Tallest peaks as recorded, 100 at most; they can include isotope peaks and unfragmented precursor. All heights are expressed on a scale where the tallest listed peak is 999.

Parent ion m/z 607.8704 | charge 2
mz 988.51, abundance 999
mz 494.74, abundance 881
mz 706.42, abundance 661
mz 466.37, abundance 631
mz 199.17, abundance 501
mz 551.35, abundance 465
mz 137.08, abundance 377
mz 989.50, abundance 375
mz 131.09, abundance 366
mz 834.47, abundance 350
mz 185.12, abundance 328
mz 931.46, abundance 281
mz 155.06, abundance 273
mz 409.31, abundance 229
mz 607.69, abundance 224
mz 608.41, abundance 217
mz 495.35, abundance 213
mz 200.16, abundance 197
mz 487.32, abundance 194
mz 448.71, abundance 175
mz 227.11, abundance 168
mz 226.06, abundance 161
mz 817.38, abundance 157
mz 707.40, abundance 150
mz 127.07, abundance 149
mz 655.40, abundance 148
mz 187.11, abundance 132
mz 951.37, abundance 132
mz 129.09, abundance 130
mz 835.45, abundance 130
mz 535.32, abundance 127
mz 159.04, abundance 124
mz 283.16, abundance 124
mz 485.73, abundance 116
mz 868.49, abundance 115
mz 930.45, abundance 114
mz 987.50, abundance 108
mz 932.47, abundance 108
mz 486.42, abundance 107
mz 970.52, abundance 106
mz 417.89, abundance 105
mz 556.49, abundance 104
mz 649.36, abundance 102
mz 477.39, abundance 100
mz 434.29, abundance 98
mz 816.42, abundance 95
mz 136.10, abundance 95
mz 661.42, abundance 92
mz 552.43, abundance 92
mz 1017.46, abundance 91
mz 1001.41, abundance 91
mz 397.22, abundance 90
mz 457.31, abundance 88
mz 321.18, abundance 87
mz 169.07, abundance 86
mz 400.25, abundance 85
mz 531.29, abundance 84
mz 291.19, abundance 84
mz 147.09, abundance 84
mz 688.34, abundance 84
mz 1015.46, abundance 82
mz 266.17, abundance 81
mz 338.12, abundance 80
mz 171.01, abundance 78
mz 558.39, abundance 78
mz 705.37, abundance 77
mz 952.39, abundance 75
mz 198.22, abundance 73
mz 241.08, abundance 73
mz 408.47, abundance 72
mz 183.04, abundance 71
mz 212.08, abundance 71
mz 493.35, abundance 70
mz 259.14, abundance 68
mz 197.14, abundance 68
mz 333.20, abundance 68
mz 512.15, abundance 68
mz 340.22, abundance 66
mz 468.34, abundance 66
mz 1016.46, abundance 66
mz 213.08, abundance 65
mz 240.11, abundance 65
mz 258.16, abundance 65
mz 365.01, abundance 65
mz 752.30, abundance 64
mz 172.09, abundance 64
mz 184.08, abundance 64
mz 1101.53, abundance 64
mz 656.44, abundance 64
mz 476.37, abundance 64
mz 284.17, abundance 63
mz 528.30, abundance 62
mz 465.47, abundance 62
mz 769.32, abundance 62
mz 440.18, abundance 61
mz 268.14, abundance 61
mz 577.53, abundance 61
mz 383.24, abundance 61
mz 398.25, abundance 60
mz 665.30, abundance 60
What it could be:
1) ILGPQGNTIK(+8.01)R(+10.01): confident
Mods: a heavy SILAC label on K10 and a heavy SILAC label on R11
Calculated monoisotopic mass: 1213.7262 Da
Precursor error: +0.1 ppm
Cleavages seen: 10 of 10
Protein match: KH domain-containing, RNA-binding, signal transduction-associated protein 1 (KHDRBS1, Q07666)
Location: 176-186
Protein's organism: Homo sapiens
Observed mass: 1213.726 Da
Order not fixed by the main ion series: none
Peaks accounted for:
y9 988.51
y9^2+ 494.74
y6 706.42
y8^2+ 466.37
a2 199.17
y10^2+ 551.35
y9 M+1 989.50
y7 834.47
y1 185.12
y8 931.46
b2 227.11
y7-NH3 817.38
y6 M+1 707.40
y7 M+1 835.45
y4 535.32
y8 M+1 932.47
y9-H2O 970.52
y7^2+ 417.89
y5 649.36
y3 434.29
y7-H2O 816.42
y2 321.18
y6-H2O 688.34
b3-H2O 266.17
y10 1101.53
b3 284.17

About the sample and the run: The sample was sourced from Homo sapiens. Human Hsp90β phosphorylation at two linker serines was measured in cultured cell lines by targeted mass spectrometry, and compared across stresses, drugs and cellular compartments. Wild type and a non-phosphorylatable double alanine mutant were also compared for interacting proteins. Instrument: Orbitrap Fusion. Fragment tolerance: 0.5 m/z.